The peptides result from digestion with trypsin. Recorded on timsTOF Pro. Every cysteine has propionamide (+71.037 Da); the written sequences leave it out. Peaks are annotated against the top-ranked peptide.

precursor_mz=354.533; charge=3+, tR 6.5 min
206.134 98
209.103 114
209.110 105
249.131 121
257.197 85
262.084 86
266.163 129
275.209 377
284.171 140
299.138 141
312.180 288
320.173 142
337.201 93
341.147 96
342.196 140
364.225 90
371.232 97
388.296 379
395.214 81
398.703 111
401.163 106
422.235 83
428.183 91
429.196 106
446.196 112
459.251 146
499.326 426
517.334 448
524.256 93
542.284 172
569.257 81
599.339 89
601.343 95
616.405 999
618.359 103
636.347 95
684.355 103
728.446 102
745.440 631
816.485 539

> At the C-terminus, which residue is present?
The residue is lysine (K).

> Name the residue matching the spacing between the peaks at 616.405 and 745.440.
The residue matching the gap of 129.035 is glutamate (E), residue mass 129.043.

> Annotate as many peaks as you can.
* 275.209 = y2
* 388.296 = y3
* 517.334 = y4
* 616.405 = y5
* 745.440 = y6
* 816.485 = y7
* 446.196 = b5
* 257.197 = y2-H2O
* 499.326 = y4-H2O
* 364.225 = y6-H2O²⁺
* 299.138 = b4-H2O
* 428.183 = b5-H2O
* 371.232 = internal ELK
* 429.196 = internal AEVE

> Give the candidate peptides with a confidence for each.
1. SGTAEVELKK | very strong

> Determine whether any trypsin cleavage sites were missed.
The sequence shows 1: after K9.

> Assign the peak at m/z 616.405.
m/z 616.405 corresponds to y5, i.e. the last 5 residues (VELKK), charge 1+.

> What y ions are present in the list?
y2, y3, y4, y5, y6 and y7.

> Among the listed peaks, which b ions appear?
b5.